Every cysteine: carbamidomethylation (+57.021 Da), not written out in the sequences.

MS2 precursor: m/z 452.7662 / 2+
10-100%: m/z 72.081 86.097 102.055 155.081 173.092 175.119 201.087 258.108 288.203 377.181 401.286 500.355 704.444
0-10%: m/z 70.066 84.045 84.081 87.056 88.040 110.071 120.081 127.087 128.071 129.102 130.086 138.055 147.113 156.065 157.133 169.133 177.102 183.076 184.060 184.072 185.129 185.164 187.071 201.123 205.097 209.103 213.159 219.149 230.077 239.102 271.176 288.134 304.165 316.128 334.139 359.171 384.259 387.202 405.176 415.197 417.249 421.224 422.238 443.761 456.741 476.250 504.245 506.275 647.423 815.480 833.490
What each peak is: 175.119 y1; 288.203 y2; 401.286 y3; 500.355 y4; 647.423 y5; 704.444 y6; 833.490 y7; 417.249 y7^2+; 201.087 b2; 258.108 b3; 405.176 b4; 504.245 b5; 271.176 y2-NH3; 384.259 y3-NH3; 815.480 y7-H2O; 183.076 b2-H2O; 173.092 a2; 377.181 a4; 476.250 a5; 443.761 parent-H2O^2+; 177.102 internal GF-CO; 185.164 internal VI-CO; 187.071 internal EG; 205.097 internal GF; 213.159 internal VI; 304.165 internal GFV; 316.128 internal EGF-H2O; 334.139 internal EGF; 72.081 imm. V; 84.045 imm. E-H2O; 86.097 imm. L/I; 102.055 imm. E; 120.081 imm. F
Best hit: AEGFVILR
How sure: 99%
Chemical formula: C42H69N11O11
Monoisotopic mass: 903.5178 Da
Error: +0.0 ppm
Intensity explained: 86%
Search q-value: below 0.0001
Source protein: Actin-related protein 2/3 complex subunit 4 (CNAG_01147, J9VL82)
Protein positions: 98-105
Observed mass: 903.518 Da
Order not fixed by the main ion series: none

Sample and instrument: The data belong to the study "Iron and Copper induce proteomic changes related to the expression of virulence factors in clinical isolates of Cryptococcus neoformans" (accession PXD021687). The origin of the sample is Cryptococcus neoformans VNI. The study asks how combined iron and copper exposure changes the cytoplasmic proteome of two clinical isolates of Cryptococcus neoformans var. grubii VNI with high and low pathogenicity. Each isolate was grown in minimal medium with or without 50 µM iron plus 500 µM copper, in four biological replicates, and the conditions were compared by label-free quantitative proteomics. Sample details: strain: clinical isolate 2807 (VNI); material: cytoplasmic protein extract of yeast cells; medium: minimal medium. Digestion protease: trypsin. Source instrument: Q Exactive HF.